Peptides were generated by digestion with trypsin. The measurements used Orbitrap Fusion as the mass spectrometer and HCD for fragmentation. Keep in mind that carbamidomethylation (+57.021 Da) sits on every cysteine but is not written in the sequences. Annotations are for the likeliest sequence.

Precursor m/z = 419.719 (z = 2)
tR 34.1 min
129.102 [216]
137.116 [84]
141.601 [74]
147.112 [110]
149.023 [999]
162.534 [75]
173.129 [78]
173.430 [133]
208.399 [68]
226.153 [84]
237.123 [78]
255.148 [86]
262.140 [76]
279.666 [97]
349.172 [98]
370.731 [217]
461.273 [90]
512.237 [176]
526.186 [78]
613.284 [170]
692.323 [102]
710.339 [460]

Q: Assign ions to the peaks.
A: 147.112: y1; 262.140: y2; 349.172: y3; 512.237: y4; 613.284: y5; 710.339: y6; 226.153: b2; 692.323: b6; 129.102: y1-H2O; 237.123: b4-NH3^2

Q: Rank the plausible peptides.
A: KPTYSDK
Confidence: 99%
Lower-ranked matches: none close

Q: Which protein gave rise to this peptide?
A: CWF19-like protein 2 (CWF19L2, Q2TBE0), residues 289 to 295.

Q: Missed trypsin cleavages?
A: Missed sites: 0.